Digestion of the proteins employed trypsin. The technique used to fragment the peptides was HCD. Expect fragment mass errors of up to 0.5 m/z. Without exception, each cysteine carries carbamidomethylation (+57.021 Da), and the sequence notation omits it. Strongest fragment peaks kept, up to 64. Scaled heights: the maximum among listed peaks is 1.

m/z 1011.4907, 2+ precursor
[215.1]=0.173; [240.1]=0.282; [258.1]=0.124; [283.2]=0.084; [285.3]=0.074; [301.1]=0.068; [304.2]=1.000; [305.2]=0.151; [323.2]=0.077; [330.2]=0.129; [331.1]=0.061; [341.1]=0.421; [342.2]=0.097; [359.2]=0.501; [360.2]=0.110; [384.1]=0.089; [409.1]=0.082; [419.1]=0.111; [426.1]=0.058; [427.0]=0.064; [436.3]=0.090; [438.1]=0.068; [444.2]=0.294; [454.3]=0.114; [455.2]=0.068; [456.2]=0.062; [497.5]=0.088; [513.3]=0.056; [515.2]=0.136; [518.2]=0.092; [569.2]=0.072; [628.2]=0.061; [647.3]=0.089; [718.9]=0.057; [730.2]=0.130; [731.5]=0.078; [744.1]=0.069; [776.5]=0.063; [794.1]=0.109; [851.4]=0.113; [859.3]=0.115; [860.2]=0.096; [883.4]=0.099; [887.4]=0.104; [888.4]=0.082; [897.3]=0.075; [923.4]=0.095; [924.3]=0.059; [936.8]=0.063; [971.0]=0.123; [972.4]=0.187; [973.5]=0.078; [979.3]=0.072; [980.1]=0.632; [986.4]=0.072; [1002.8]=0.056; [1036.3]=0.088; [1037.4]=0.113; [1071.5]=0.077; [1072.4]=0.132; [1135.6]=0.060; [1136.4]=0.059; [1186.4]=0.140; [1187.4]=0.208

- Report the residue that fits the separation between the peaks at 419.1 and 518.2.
  The step is 99.1; valine (V) has residue mass 99.1 and matches it.

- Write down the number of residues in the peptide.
  18 amino acid residues.

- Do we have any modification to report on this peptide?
  Yes: oxidation on M13.

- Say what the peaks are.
  304.2 = y2 +ER | 419.1 = y3 +D | 518.2 = y4 +V | 647.3 = y5 +E | 923.4 = y7 +EM(+15.99) | 1036.3 = y8 +L | 1135.6 = y9 +V | 883.4 = y15++ | 258.1 = b3 +GSI | 359.2 = b4 +T | 887.4 = b9 | 986.4 = b10 +V | 240.1 = b3-H2O | 341.1 = b4-H2O | 454.3 = b5-H2O | 569.2 = b6-H2O | 444.2 = a5 | 1071.5 = a11 | 360.2 = b4 13C | 924.3 = y7 13C

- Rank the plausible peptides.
  GSITLDGKDVLEM(+15.99)EVDER
Confidence: 99%

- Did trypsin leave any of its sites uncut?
  The count is 1, after K8.

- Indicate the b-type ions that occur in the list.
  b3, b4, b9 and b10.